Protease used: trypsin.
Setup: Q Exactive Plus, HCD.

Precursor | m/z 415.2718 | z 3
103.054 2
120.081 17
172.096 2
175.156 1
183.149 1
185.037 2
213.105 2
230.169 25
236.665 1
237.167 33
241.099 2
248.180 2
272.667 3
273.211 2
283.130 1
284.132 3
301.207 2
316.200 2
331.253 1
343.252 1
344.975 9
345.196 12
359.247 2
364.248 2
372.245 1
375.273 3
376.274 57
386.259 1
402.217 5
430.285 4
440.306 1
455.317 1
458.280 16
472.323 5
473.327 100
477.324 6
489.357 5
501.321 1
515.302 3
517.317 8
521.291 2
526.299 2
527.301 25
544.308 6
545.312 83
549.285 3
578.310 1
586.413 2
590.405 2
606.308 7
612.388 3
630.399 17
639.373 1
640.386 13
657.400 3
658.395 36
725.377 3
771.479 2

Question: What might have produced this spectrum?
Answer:
  (+229.16)-DLSILPK(+229.16) - 99%

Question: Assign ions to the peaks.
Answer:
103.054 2 ?
120.081 17 ?
172.096 2 ?
175.156 1 ?
183.149 1 ?
185.037 2 ?
213.105 2 ?
230.169 25 whole tag
236.665 1 ?
237.167 33 y2^2+
241.099 2 ?
248.180 2 ?
272.667 3 ?
273.211 2 ?
283.130 1 ?
284.132 3 ?
301.207 2 ?
316.200 2 ?
331.253 1 ?
343.252 1 ?
344.975 9 ?
345.196 12 b1
359.247 2 y1-NH3
364.248 2 ?
372.245 1 ?
375.273 3 ?
376.274 57 y1
386.259 1 ?
402.217 5 ?
430.285 4 a2
440.306 1 ?
455.317 1 y2-H2O
458.280 16 b2
472.323 5 ?
473.327 100 y2
477.324 6 ?
489.357 5 ?
501.321 1 ?
515.302 3 ?
517.317 8 a3
521.291 2 ?
526.299 2 ?
527.301 25 b3-H2O
544.308 6 ?
545.312 83 b3
549.285 3 ?
578.310 1 ?
586.413 2 y3
590.405 2 ?
606.308 7 ?
612.388 3 ?
630.399 17 a4
639.373 1 ?
640.386 13 b4-H2O
657.400 3 ?
658.395 36 b4
725.377 3 ?
771.479 2 b5

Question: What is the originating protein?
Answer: Apoptotic protease-activating factor 1 (APAF1, A0A8V0Y7E8), residues 385 to 391.

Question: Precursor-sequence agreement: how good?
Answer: The calculated m/z equals 415.2724; accordingly, the error equals -1.4 ppm.

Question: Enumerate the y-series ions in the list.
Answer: y1, y2 and y3.